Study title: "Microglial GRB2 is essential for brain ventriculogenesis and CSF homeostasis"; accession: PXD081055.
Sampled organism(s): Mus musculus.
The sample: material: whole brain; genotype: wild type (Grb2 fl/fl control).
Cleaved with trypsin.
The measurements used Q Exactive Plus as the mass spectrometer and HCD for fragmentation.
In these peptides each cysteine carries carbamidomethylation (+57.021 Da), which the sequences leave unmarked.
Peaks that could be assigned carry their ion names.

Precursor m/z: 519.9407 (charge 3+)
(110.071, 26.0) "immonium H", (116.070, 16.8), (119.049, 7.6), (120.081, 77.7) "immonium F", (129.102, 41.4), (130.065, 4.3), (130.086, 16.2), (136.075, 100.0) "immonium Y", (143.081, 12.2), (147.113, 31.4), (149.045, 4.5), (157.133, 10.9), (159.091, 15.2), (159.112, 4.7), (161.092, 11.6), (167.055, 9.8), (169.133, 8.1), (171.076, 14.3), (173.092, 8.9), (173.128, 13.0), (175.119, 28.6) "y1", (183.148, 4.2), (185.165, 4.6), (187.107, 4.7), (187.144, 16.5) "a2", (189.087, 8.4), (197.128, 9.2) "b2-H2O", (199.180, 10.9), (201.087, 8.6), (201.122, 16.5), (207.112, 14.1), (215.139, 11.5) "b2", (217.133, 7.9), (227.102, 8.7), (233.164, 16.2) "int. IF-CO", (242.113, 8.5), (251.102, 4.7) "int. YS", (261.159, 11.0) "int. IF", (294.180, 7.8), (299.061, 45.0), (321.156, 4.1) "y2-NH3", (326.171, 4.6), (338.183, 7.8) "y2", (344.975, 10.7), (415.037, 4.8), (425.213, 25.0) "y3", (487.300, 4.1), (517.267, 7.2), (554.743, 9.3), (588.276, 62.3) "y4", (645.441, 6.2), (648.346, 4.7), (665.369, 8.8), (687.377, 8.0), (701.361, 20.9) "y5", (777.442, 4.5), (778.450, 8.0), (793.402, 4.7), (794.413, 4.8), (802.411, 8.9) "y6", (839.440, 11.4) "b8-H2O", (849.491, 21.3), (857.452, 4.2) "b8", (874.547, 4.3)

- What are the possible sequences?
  {"LTHSGIFTLYSYR": "99%"}

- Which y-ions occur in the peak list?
  y1, y2, y3, y4, y5 and y6.

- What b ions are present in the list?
  b2 and b8.